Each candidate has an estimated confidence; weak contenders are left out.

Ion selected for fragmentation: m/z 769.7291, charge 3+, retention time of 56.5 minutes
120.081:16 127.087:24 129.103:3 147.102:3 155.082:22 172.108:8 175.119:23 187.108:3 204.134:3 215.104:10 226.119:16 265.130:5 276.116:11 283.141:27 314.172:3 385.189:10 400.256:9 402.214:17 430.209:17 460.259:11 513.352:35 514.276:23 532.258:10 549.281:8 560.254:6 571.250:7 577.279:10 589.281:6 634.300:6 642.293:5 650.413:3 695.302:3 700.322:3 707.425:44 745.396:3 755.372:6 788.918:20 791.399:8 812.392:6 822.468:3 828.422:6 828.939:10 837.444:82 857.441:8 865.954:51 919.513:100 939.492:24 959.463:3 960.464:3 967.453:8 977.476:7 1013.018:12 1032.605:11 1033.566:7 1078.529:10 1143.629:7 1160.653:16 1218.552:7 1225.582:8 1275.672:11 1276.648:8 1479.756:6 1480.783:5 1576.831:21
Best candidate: GPQFFGPPGFDQLPDGHPLKR - very high
Chemical formula: C108H155N29O28; Backbone bonds with an ion: 16 of 20; Protein: Probable periplasmic serine endoprotease DegP-like (htrA, P0C114); Protein's organism: Brucella abortus; Precursor neutral mass: 2306.165 Da; Order taken from the database: G1-P2, G9-F10, P18-K20
Peak identities: {"175.119": "y1", "513.352": "y4", "650.413": "y5", "707.425": "y6", "822.468": "y7", "919.513": "y8", "460.259": "y8^2", "1032.605": "y9", "1160.653": "y10", "1275.672": "y11", "1479.756": "y13", "1576.831": "y14", "788.918": "y14^2", "837.444": "y15^2", "865.954": "y16^2", "939.492": "y17^2", "1013.018": "y18^2", "155.082": "b2", "283.141": "b3", "430.209": "b4", "577.279": "b5", "634.300": "b6", "1143.629": "y10-NH3", "828.939": "y15-NH3^2", "857.441": "y16-NH3^2", "265.130": "b3-H2O", "560.254": "b5-NH3", "127.087": "a2", "402.214": "a4", "549.281": "a5", "226.119": "int PQ", "642.293": "int PPGFDQ", "120.081": "immonium F"}

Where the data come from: Sample: Brucella abortus. Sample details: strain: 104-M; material: cells. Proteins were cut into peptides with trypsin. Instrument of acquisition: Q Exactive.